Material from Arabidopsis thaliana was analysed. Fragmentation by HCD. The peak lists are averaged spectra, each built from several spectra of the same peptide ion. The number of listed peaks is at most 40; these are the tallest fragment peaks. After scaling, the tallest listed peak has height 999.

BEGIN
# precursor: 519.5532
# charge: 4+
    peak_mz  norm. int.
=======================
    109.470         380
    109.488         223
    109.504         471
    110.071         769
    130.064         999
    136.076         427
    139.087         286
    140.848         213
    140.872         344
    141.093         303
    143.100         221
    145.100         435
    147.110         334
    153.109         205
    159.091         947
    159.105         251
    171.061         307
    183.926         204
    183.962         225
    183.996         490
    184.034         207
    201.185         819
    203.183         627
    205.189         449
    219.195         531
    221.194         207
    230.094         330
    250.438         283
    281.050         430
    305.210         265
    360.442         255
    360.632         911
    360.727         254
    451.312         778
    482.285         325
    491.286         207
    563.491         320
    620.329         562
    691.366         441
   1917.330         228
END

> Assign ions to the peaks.
y1	451.312
b1	491.286
b2	620.329
b3	691.366
W immonium	159.091
tag ion	305.210

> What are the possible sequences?
(itraq8)-WEALK(itraq8)PC(cam)MK(itraq8) [0.99]

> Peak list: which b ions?
b1, b2 and b3.

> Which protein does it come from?
Large ribosomal subunit protein uL10c (RPL10, Q9FY50), residues 108 to 116.

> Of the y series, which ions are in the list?
y1.

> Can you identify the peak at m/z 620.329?
m/z 620.329 = b2; the first 2 residues (WE), charge 1+.